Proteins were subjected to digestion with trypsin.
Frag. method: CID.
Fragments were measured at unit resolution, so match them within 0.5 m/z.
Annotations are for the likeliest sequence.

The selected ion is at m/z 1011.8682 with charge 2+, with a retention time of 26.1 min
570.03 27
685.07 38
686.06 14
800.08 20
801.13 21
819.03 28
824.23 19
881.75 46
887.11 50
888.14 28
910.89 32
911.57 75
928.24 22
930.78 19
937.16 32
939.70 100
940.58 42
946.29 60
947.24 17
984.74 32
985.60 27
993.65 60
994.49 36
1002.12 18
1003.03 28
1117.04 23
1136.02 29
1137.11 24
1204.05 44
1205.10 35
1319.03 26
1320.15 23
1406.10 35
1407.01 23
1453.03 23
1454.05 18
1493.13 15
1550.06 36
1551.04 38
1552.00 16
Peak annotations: 939.70 -> y19^2, 911.57 -> y18^2, 946.29 -> b20^2, 887.11 -> y8, 881.75 -> b19^2, 1204.05 -> y11, 1551.04 -> y15 M+1, 685.07 -> y6, 1550.06 -> y15, 1406.10 -> y13, 1205.10 -> y11 M+1, 1136.02 -> b13, 819.03 -> b10, 888.14 -> y8 M+1, 570.03 -> y5, 1319.03 -> y12, 1137.11 -> b13 M+1, 1453.03 -> b16, 1117.04 -> y10, 1407.01 -> y13 M+1, 801.13 -> b10-18, 800.08 -> y7, 824.23 -> b18^2, 930.78 -> y19-18^2, 1454.05 -> b16 M+1, 1002.12 -> y9
Call: SGGPSSSGSDSDDSDDGHDEL [0.75] or SGGPSSGSSDSDDSDDGHDEL [0.10]
Neutral mass: 2021.722 Da